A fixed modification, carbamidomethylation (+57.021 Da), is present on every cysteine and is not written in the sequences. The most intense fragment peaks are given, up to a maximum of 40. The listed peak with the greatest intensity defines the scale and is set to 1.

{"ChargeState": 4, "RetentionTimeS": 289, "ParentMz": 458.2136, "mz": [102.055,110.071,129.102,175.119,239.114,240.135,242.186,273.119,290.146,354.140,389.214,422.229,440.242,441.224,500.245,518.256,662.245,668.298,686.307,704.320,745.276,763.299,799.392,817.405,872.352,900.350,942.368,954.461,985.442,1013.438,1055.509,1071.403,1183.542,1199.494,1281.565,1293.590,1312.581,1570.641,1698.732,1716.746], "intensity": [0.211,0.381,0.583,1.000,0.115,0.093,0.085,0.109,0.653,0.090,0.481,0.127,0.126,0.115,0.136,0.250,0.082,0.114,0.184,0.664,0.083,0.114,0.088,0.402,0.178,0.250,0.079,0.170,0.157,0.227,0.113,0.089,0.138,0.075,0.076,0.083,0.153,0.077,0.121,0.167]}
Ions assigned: 175.119 y1 +R | 290.146 y2 +D | 389.214 y3 +V | 518.256 y4 +E | 704.320 y6 +GE | 817.405 y7 +L | 954.461 y8 +H | 1055.509 y9 +T | 1716.746 y14 | 242.186 b2 +LK | 1013.438 b8 | 1183.542 b10 +LG | 1312.581 b11 +E | 273.119 y2-NH3 | 500.245 y4-H2O | 686.307 y6-H2O | 799.392 y7-H2O | 1281.565 y11-H2O | 1570.641 y13-H2O | 1698.732 y14-H2O | 985.442 a8 | 239.114 int. TH | 354.140 int. DTH | 102.055 immonium E | 110.071 immonium H
Sequence: LKECEDTHLGEEVDR, probability 99%
Share of listed intensity explained: 74%; Cleavages seen: 11 of 14; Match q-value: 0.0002; Observed mass: 1828.825 Da; Order not shown by the fragments: E3-D6

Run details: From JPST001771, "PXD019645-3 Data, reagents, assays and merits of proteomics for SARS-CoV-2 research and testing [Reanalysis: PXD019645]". Recorded for this sample: material: cells. Digestion was done with trypsin. The peptides were measured on Orbitrap Fusion Lumos.